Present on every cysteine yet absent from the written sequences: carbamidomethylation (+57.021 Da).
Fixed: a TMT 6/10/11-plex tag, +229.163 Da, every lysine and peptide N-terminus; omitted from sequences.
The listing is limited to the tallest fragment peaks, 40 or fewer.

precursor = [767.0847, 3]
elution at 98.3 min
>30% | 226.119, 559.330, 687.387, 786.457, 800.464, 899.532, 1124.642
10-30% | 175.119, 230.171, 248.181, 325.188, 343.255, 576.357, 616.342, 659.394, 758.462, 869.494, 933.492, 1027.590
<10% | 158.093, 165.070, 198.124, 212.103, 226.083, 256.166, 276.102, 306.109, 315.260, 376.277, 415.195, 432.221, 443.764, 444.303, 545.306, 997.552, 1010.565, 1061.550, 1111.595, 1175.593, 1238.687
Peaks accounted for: y1-NH3 158.093, y1 175.119, internal-PQ-CO 198.124, internal-NP 212.103, internal-PQ 226.119, intact tag 230.171, internal-LAA 256.166, internal-M(ox)Q 276.102, a1 315.260, internal-PQV 325.188, b1 343.255, y3-NH3 415.195, y3 432.221, b2 444.303, y4 545.306, b3 559.330, y5 616.342, a4 659.394, b4 687.387, a5 758.462, b5 786.457, y7 800.464, b6-CH4SO 869.494, y8 899.532, b6 933.492, b7-CH4SO 997.552, y9-NH3 1010.565, y9 1027.590, b7 1061.550, b8-CH4SO 1111.595, y10 1124.642, b8 1175.593, y11 1238.687
Proposed sequence: LTDQVM(ox)QNPQVLAALQER, probability 99%
Modified residues: oxidation on M6
Theoretical neutral mass: 2298.2205 Da
Precursor mass error: +5.1 ppm
Intensity explained: 91%
Cleavages seen: 15 of 17
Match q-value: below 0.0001
From protein: Nucleosome assembly protein 1-like 4 (Nap1l4, Q78ZA7)
Protein positions: 27-44
Neutral mass: 2298.232 Da
Order taken from the database: L12-A13, Q16-E17

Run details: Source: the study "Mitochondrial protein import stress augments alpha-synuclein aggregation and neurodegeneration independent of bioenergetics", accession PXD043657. Sample organism: Mus musculus. Experimental condition: material: spinal cord, Triton X-100 insoluble fraction; extract: 0.5% Triton X-100 insoluble fraction. Proteolysis was carried out with trypsin. The spectra were recorded on Orbitrap Fusion Lumos.